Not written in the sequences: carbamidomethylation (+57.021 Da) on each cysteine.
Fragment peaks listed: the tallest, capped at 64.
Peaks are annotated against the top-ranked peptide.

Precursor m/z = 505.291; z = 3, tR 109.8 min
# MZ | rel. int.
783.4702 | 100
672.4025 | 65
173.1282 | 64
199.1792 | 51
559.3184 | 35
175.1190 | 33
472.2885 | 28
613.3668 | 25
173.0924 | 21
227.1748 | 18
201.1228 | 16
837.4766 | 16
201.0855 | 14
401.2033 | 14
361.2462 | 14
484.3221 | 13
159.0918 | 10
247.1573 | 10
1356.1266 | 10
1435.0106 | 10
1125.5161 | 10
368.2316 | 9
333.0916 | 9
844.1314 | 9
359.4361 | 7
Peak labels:
* 175.12 = y1 +R
* 472.29 = y4 +PVT
* 559.32 = y5 +S
* 672.40 = y6 +L
* 201.12 = b2 +SI
* 401.20 = b4 +EA
* 173.13 = a2
* 173.09 = internal-EA-CO
* 201.09 = internal-EA
Interpretation: SIEALQTVLSPVTR
Chance of being right: 0.90
Molecular formula: C66H116N18O22
Calculated monoisotopic mass: 1512.8512 Da
Backbone bonds with an ion: 6 of 13
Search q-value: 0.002
Source protein: Homoserine dehydrogenase (thrA, Q1LLY1)
Protein's organism: Cupriavidus metallidurans
Measured neutral mass: 1512.851 Da

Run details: Species sampled: Cupriavidus metallidurans CH34. Digested with trypsin. Instrument: Orbitrap Exploris 480; fragmentation: HCD.